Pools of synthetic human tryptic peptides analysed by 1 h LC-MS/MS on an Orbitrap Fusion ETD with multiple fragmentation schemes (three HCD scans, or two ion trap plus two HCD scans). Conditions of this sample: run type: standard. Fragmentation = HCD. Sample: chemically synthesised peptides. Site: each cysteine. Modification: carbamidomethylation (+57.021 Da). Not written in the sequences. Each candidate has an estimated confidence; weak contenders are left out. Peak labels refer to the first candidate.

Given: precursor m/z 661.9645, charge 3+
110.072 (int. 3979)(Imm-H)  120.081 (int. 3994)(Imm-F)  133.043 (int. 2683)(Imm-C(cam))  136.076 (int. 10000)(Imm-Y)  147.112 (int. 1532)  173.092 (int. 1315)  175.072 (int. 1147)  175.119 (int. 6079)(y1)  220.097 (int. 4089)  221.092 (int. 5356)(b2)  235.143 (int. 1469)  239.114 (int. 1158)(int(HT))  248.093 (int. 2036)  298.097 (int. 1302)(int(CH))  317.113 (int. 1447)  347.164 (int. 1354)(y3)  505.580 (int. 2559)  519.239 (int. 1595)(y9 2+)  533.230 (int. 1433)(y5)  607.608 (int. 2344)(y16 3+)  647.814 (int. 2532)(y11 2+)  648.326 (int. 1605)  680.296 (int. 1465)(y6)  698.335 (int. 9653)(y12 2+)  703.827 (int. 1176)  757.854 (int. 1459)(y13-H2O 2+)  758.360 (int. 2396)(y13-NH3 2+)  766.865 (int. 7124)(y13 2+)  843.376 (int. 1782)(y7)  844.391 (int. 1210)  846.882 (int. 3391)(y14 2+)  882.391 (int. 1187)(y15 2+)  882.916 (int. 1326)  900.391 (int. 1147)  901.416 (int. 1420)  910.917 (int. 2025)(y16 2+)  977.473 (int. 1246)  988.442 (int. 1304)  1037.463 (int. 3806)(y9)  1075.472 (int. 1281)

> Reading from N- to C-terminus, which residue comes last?
Arginine, written R.

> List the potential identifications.
YGACHTTRPPYFGEGDR - secure